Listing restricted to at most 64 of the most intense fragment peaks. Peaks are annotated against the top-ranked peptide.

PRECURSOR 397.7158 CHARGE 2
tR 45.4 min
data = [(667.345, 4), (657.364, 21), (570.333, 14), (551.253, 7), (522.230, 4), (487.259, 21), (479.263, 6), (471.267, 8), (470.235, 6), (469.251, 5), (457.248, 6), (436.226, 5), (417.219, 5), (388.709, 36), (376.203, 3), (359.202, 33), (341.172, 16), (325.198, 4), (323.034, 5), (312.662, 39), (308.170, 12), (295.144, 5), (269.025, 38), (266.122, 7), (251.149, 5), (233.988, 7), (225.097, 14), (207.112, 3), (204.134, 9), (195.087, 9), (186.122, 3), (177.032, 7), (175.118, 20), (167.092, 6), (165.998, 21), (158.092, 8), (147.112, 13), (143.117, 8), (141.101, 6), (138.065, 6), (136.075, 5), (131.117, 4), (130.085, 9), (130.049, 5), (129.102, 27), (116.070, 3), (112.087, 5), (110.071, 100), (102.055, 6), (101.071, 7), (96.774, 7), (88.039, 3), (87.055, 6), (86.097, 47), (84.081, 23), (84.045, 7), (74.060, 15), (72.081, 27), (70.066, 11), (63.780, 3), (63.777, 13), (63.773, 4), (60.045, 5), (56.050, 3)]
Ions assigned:
60.05 → imm. S
70.07 → imm. P
84.05 → imm. Q-NH3
86.10 → imm. L/I
101.07 → imm. Q
110.07 → imm. H
112.09 → imm. R-NH3
143.12 → a2
158.09 → y1-NH3
167.09 → GH-CO internal
175.12 → y1
195.09 → GH internal
266.12 → HQ internal
308.17 → b3
312.66 → y5++
341.17 → y6++
359.20 → y3
388.71 → prec-H2O++
436.23 → b4
469.25 → y4-H2O
470.24 → y4-NH3
487.26 → y4
Likeliest peptide: LGHQPSR - 0.99
Molecular formula: C33H55N13O10
Calculated mass: 793.4195 Da
Share of listed intensity explained: 52%
Measured neutral mass: 793.417 Da

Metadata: The sample: organism: Synechococcus; treatment: cyanophage infection. Proteins were subjected to digestion with trypsin. Mass spectrometer Q Exactive, fragmentation HCD.